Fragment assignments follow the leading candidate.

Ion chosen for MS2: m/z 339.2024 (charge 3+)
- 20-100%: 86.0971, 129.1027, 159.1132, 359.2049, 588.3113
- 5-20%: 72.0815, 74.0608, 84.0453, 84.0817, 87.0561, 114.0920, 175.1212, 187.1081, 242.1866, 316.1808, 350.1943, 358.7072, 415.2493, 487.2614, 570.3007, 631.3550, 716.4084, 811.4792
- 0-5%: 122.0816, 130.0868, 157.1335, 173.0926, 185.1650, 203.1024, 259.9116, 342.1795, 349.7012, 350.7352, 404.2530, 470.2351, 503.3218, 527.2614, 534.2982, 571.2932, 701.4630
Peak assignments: 175.12 (y1 +R), 359.20 (y3 +PS), 487.26 (y4 +Q), 588.31 (y5 +T), 716.41 (y6 +K), 358.71 (y6^2), 415.25 (y7^2 +I), 187.11 (b2 +SV), 342.18 (y3-17), 470.24 (y4-17), 570.30 (y5-18), 349.70 (y6-18^2), 350.19 (y6-17^2), 811.48 (y7-18), 159.11 (a2), 242.19 (internal-IK), 72.08 (imm V), 74.06 (imm T), 84.05 (imm Q-17), 84.08 (imm K-17), 86.10 (imm L/I)
Putative peptide: SVIKTQPSR [secure]
Modifications: none | Molecular formula: C43H78N14O14 | Mass error: +3.1 ppm | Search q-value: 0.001

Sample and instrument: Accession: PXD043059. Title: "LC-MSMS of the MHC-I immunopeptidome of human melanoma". The sample is from Homo sapiens. Recorded for this sample: extract: MHC class I immunoprecipitated peptides. No digest: the peptides were measured without adding a protease. Spectra from orbitrap.